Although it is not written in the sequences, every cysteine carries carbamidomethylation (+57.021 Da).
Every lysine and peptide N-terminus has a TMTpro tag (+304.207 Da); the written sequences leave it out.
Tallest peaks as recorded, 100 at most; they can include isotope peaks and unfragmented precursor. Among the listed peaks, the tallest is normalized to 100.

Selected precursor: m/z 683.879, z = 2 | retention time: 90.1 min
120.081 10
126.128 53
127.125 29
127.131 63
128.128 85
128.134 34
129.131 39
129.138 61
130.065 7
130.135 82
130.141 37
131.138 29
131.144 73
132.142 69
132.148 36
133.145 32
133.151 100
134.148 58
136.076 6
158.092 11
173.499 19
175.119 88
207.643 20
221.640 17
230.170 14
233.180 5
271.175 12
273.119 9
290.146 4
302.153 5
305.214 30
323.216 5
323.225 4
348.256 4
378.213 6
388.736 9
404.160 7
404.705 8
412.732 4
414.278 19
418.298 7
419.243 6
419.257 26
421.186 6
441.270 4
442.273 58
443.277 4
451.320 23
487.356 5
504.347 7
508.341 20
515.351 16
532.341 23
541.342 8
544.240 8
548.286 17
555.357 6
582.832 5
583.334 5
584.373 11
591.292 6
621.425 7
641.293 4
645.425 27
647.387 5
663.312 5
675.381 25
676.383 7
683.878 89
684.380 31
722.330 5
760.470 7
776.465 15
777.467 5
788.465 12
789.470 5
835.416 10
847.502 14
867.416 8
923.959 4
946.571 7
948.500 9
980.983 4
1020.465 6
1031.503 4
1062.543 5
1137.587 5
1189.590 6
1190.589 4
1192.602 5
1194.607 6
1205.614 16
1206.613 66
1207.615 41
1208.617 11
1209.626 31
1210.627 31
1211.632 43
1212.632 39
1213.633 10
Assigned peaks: tag reporter = 126.13; tag reporter = 127.13; tag reporter = 127.13; tag reporter = 128.13; tag reporter = 128.13; tag reporter = 129.13; tag reporter = 129.14; tag reporter = 130.14; tag reporter = 130.14; tag reporter = 131.14; tag reporter = 131.14; tag reporter = 132.14; tag reporter = 132.15; tag reporter = 133.15; tag reporter = 133.15; tag reporter = 134.15; y1-NH3 = 158.09; y1 = 175.12; y2-NH3 = 273.12; y2 = 290.15; int(MAV) = 302.15; tag ion = 305.21; y3-NH3 = 404.16; b1 = 419.26; y3 = 421.19; a2 = 504.35; b2 = 532.34; y5 = 591.29; b3 = 645.43; parent++ = 683.88; parent++ 13C = 684.38; y6 = 722.33; b4 = 776.47; b4 13C = 777.47; y7 = 835.42; b5 = 847.50; b6 = 946.57; y8 = 948.50
Candidate: NIIMAVMDR
Estimated confidence: 99%
Close rivals: none
Modified residues: only the fixed ones
Chemical formula: C52[13C]7H104N14[15N]2O16S2
Monoisotopic mass: 1365.7433 Da
From protein: Regulating synaptic membrane exocytosis protein 1 (Rims1, Q9JIR4)
Location: 34-42

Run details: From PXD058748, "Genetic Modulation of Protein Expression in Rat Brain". Biological source: Rattus norvegicus. Sample conditions: material: whole brain. Digested with trypsin. Setup: Orbitrap Fusion, HCD.